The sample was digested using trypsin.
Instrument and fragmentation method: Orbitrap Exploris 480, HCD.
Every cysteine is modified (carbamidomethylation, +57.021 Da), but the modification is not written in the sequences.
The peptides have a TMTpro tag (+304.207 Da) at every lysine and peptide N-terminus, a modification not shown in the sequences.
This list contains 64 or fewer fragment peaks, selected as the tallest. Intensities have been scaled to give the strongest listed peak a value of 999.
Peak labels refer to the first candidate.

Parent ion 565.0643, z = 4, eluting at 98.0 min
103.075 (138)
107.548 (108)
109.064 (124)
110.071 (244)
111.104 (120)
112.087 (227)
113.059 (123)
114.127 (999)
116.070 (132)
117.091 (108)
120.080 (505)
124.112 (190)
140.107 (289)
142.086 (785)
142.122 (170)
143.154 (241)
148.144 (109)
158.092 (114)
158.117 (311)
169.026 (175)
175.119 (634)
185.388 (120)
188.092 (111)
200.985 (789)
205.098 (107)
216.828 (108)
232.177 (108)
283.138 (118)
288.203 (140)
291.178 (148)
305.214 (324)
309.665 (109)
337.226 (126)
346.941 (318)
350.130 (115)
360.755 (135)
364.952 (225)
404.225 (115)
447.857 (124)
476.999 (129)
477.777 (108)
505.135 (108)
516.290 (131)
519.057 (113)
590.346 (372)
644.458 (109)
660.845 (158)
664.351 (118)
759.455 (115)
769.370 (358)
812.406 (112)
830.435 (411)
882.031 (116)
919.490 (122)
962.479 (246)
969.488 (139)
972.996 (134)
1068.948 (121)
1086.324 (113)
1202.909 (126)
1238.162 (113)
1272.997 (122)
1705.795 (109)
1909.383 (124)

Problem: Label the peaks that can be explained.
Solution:
- 175.119: y1 +R
- 288.203: y2 +L
- 360.755: y3^2+ +K
- 660.845: y7^2+
- 830.435: y10^2+ +PEL
- 590.346: b7^2+
- 769.370: b9^2+ +Y[Phospho]D
- 158.092: y1-17
- 291.178: b2-17^2+
- 404.225: b4-17^2+
- 110.071: imm(H)
- 112.087: imm(R-17)
- 305.214: intact tag

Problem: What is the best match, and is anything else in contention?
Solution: HRPELIEY[Phospho]DKLR
Match probability: 0.99
Close rivals: -

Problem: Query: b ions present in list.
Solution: b7 and b9.

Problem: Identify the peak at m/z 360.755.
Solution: m/z 360.755, ion y3^2+, the last 3 residues (KLR), charge 2+.